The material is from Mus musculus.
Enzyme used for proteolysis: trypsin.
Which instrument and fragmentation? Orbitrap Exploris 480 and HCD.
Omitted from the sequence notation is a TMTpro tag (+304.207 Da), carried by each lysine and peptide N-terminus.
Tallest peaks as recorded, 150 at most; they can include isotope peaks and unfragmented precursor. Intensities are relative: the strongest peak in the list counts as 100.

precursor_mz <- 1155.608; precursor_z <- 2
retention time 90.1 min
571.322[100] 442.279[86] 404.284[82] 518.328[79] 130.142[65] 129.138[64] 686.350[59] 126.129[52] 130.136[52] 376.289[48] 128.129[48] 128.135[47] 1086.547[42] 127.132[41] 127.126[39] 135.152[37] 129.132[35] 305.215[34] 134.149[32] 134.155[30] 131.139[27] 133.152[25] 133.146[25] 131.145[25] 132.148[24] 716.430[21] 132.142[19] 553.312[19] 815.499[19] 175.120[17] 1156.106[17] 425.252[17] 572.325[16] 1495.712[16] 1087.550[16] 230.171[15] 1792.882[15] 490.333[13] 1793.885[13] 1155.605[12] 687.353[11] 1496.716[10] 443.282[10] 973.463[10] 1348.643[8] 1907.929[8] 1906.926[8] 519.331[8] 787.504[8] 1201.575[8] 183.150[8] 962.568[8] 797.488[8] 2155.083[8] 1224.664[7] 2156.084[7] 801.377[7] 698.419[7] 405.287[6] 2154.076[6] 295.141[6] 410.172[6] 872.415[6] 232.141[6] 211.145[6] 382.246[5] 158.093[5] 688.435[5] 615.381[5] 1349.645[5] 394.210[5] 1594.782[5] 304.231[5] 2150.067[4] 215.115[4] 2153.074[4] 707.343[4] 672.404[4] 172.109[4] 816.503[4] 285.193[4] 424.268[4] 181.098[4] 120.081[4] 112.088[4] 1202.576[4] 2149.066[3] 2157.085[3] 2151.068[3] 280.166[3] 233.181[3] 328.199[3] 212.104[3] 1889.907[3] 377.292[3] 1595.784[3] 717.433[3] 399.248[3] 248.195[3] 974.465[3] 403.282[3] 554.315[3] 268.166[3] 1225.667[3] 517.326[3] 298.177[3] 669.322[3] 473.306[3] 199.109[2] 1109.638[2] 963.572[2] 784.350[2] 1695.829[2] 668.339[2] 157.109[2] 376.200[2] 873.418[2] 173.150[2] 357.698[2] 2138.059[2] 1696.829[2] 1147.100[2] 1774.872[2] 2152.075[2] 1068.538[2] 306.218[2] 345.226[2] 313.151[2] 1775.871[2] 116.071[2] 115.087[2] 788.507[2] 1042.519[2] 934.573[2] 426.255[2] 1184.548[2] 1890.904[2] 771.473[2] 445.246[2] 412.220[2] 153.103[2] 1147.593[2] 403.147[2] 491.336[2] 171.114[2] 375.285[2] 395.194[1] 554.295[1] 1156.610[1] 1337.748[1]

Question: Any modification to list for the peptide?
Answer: No modification to report.

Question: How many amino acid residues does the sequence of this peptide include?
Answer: Its length is 18 residues.

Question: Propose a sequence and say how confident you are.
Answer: VNPTVFFDITADDEPLGR
ID confidence: 99%

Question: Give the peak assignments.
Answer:
m/z 571.32: y5
m/z 442.28: y4
m/z 404.28: b1
m/z 518.33: b2
m/z 130.14: reporter
m/z 129.14: reporter
m/z 686.35: y6
m/z 126.13: reporter
m/z 130.14: reporter
m/z 376.29: a1
m/z 128.13: reporter
m/z 128.14: reporter
m/z 1086.55: y10
m/z 127.13: reporter
m/z 127.13: reporter
m/z 135.15: reporter
m/z 129.13: reporter
m/z 305.22: intact tag
m/z 134.15: reporter
m/z 134.16: reporter
m/z 131.14: reporter
m/z 133.15: reporter
m/z 133.15: reporter
m/z 131.15: reporter
m/z 132.15: reporter
m/z 716.43: b4
m/z 132.14: reporter
m/z 553.31: y5-H2O
m/z 815.50: b5
m/z 175.12: y1
m/z 1156.11: precursor 2+ M+1
m/z 425.25: y4-NH3
m/z 572.33: y5 M+1
m/z 1495.71: y13
m/z 1087.55: y10 M+1
m/z 1792.88: y16
m/z 490.33: a2
m/z 1793.89: y16 M+1
m/z 1155.61: precursor 2+
m/z 687.35: y6 M+1
m/z 1496.72: y13 M+1
m/z 443.28: y4 M+1
m/z 973.46: y9
m/z 1348.64: y12
m/z 1907.93: y17 M+1
m/z 1906.93: y17
m/z 519.33: b2 M+1
m/z 787.50: a5
m/z 1201.58: y11
m/z 183.15: int PL-CO
m/z 962.57: b6
m/z 797.49: b5-H2O
m/z 1224.66: b8
m/z 801.38: y7
m/z 698.42: b4-H2O
m/z 405.29: b1 M+1
m/z 295.14: int NPT-H2O
m/z 410.17: int FFD
m/z 872.42: y8
m/z 232.14: y2
m/z 211.15: int PL
m/z 158.09: y1-NH3
m/z 688.44: a4
m/z 615.38: b3
m/z 1349.65: y12 M+1
m/z 1594.78: y14
m/z 215.12: y2-NH3
m/z 707.34: int PTVFFD
m/z 816.50: b5 M+1
m/z 424.27: y4-H2O
m/z 181.10: int PT-H2O
m/z 120.08: Imm-F
m/z 112.09: Imm-R-NH3
m/z 1202.58: y11 M+1
m/z 280.17: int PTV-H2O
m/z 328.20: y3-NH3
m/z 212.10: int NP
m/z 1889.91: y17-NH3
m/z 377.29: a1 M+1
m/z 1595.78: y14 M+1
m/z 717.43: b4 M+1
m/z 974.47: y9 M+1
m/z 554.32: y5-H2O M+1
m/z 268.17: int PLG
m/z 1225.67: b8 M+1
m/z 298.18: int PTV
m/z 669.32: y6-NH3
m/z 199.11: int PT
m/z 1109.64: b7
m/z 963.57: b6 M+1
m/z 784.35: y7-NH3
m/z 1695.83: y15
m/z 668.34: y6-H2O
m/z 157.11: y1-H2O
m/z 873.42: y8 M+1
m/z 1696.83: y15 M+1
m/z 1774.87: y16-H2O
m/z 1068.54: y10-H2O
m/z 306.22: intact tag M+1
m/z 345.23: y3
m/z 313.15: int NPT
m/z 1775.87: y16-H2O M+1
m/z 788.51: a5 M+1
m/z 934.57: a6
m/z 426.26: y4-NH3 M+1
m/z 1184.55: y11-NH3
m/z 1890.90: y17-NH3 M+1
m/z 445.25: int PTVF
m/z 412.22: int NPTV
m/z 403.15: int TADD
m/z 491.34: a2 M+1
m/z 171.11: int LG
m/z 554.30: y5-NH3
m/z 1156.61: precursor 2+ M+2
m/z 1337.75: b9

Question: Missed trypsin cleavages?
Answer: It has none.

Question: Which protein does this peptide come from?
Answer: Peptidyl-prolyl cis-trans isomerase A (Ppia, P17742), residues 2 to 19.

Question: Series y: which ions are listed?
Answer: y1, y2, y3, y4, y5, y6, y7, y8, y9, y10, y11, y12, y13, y14, y15, y16 and y17.